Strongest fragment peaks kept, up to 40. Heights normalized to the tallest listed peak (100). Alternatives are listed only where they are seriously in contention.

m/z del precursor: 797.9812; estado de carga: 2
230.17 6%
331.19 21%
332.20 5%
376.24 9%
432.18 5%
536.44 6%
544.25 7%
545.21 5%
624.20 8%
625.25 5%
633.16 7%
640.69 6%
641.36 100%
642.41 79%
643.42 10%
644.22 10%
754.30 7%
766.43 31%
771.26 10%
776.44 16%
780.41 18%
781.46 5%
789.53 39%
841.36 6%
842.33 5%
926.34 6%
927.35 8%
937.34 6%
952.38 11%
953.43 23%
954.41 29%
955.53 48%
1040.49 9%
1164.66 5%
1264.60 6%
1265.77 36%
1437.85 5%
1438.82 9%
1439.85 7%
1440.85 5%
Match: [TMT6plex]-TPQSPTLPPAK[TMT6plex]
Probability correct: 99%
Mods: a TMT 6/10/11-plex tag on the N-terminus and a TMT 6/10/11-plex tag on K11
Chemical formula: C67[13C]8H125N15[15N]2O20
Monoisotopic mass: 1593.9496 Da
Precursor error: -1.1 ppm
Explained intensity: 33%
Bonds covered: 6 of 10
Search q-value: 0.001
Protein: Coxsackievirus and adenovirus receptor (CXADR, P78310)
Position in protein: 329-339
Protein's organism: Homo sapiens
Precursor neutral mass: 1593.948 Da
Peak annotations: 331.19: b1 | 376.24: y1 | 544.25: y3 | 641.36: y4 | 754.30: y5 | 841.36: b6 | 926.34: a7 | 937.34: b7-NH3 | 952.38: y7 | 954.41: b7 | 1264.60: y10

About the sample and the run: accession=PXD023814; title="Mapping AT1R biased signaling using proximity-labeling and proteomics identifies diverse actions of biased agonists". Sample from Homo sapiens. Conditions of this sample: material: cells (streptavidin-enriched proximity-labeled proteins); genotype: doxycycline-inducible AT1R-APEX overexpression; extract: biotin-streptavidin enrichment; method: TMT multiplexed labeling, Orbitrap. Peptides were generated by digestion with trypsin. Fragmentation technique: CID. Low-resolution MS/MS; allow 0.5 m/z on fragment masses.